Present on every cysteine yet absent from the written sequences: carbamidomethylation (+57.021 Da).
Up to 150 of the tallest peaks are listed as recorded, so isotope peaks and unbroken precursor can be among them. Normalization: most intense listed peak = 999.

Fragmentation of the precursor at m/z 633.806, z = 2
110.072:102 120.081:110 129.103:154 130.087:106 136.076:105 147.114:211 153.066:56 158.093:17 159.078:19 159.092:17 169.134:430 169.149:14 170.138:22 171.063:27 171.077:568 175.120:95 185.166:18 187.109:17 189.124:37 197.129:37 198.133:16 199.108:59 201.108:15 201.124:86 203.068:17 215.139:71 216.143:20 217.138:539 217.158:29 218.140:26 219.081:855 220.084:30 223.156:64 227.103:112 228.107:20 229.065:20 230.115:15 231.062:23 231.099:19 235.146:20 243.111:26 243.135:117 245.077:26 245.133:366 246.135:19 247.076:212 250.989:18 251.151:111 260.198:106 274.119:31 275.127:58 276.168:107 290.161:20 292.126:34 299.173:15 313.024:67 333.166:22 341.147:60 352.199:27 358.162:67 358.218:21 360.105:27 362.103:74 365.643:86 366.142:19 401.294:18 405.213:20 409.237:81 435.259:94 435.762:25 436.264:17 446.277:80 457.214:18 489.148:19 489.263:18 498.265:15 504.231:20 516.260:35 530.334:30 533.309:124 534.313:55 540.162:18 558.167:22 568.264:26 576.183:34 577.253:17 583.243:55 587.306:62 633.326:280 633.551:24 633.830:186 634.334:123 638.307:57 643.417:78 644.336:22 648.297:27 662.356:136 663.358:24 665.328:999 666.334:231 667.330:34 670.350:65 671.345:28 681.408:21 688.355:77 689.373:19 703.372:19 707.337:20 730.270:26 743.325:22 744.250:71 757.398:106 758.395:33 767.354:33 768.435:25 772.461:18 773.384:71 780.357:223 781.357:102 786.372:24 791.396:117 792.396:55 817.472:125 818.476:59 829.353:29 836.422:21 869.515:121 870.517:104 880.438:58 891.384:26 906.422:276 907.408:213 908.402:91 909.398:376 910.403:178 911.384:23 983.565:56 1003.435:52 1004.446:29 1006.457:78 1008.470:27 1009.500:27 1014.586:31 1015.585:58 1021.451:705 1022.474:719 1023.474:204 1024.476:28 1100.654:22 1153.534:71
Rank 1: LMIEN[+0.9840]PYETR
Match confidence: 0.99
Runners-up: none found
PTMs: deamidation on N5; Elemental formula: C55H87N13O19S; Matched intensity: 33%; Order taken from the database: P6-Y7
Interpreted peaks: 136.08 imm Y; 158.09 y1-NH3+; 175.12 y1+; 217.14 a2+; 218.14 a2+ 13C; 245.13 b2+; 246.14 b2+ 13C; 276.17 y2+; 333.17 y5++; 358.16 int IEN[+0.9840]; 358.22 b3+; 405.21 y3+; 568.26 y9-H2O++; 648.30 y5-NH3+; 665.33 y5+; 666.33 y5+ 13C; 780.36 y6+; 781.36 y6+ 13C; 891.38 y7-H2O+; 909.40 y7+; 910.40 y7+ 13C; 1022.47 y8+; 1023.47 y8+ 13C; 1024.48 y8+ 13C2; 1153.53 y9+

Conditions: Organism(s): Homo sapiens. Digestion enzyme: trypsin. Ion dissociation was performed by HCD.